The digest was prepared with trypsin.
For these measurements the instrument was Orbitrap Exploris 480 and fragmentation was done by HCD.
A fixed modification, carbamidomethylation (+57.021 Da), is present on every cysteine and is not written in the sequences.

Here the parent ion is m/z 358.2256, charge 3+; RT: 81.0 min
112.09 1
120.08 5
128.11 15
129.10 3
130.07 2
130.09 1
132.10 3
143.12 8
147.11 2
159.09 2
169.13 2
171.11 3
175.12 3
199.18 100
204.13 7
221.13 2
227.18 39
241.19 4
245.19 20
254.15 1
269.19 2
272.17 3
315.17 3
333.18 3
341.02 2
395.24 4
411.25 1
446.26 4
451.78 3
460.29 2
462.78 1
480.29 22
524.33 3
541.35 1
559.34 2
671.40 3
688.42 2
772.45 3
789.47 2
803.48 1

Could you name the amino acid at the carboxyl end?
Residue: arginine (R).

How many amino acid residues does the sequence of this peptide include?
9 amino acid residues.

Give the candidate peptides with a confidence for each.
IGLTFLRPR - 99%

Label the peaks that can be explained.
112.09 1 imm(R-NH3)
120.08 5 imm(F)
128.11 15 ?
129.10 3 ?
130.07 2 ?
130.09 1 ?
132.10 3 ?
143.12 8 a2
147.11 2 ?
159.09 2 ?
169.13 2 ?
171.11 3 b2
175.12 3 y1
199.18 100 ?
204.13 7 ?
221.13 2 ?
227.18 39 ?
241.19 4 ?
245.19 20 ?
254.15 1 ?
269.19 2 ?
272.17 3 y2
315.17 3 ?
333.18 3 ?
341.02 2 ?
395.24 4 y6^2
411.25 1 y3-NH3
446.26 4 ?
451.78 3 y7^2
460.29 2 ?
462.78 1 ?
480.29 22 y8^2
524.33 3 y4-NH3
541.35 1 y4
559.34 2 ?
671.40 3 y5-NH3
688.42 2 y5
772.45 3 y6-NH3
789.47 2 y6
803.48 1 ?